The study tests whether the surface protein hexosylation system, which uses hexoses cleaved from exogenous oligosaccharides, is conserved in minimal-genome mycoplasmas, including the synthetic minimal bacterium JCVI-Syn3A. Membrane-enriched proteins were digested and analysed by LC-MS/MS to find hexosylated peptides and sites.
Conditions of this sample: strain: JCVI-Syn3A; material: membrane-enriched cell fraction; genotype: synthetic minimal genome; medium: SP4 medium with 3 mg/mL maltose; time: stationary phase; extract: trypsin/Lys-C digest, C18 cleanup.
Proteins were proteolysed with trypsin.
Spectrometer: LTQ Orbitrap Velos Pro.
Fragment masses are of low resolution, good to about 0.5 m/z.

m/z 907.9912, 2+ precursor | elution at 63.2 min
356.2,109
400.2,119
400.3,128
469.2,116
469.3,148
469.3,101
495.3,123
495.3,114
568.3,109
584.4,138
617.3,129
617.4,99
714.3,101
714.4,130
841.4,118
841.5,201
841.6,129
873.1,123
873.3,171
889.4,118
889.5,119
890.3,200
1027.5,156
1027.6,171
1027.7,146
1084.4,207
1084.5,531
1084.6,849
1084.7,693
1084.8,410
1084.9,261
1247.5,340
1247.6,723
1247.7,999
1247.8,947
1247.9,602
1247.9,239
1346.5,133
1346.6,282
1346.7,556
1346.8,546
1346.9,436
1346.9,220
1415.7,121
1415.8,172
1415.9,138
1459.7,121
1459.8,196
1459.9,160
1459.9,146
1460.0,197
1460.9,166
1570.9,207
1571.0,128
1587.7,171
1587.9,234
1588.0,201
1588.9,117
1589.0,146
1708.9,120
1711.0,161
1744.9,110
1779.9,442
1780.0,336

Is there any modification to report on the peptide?
Negative.

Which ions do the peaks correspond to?
- 400.3: y3
- 584.4: y5
- 841.5: y7
- 1027.6: y9
- 1084.6: y10
- 1247.7: y11
- 1346.7: y12
- 1460.0: y13
- 1587.9: y14
- 356.2: b3
- 469.3: b4
- 568.3: b5
- 1415.8: b13
- 495.3: y4-H2O
- 1570.9: y14-NH3
- 714.4: b6-NH3
- 1460.9: y13 13C

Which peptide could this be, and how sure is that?
1. NIQIVYGGEQEAIKPR [0.99]

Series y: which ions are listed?
y3, y5, y7, y9, y10, y11, y12, y13 and y14.

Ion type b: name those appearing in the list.
b3, b4, b5 and b13.

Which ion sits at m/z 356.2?
Peak m/z 356.2 -> b3: the first 3 residues (NIQ), charge 1+.

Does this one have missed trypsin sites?
Zero missed sites.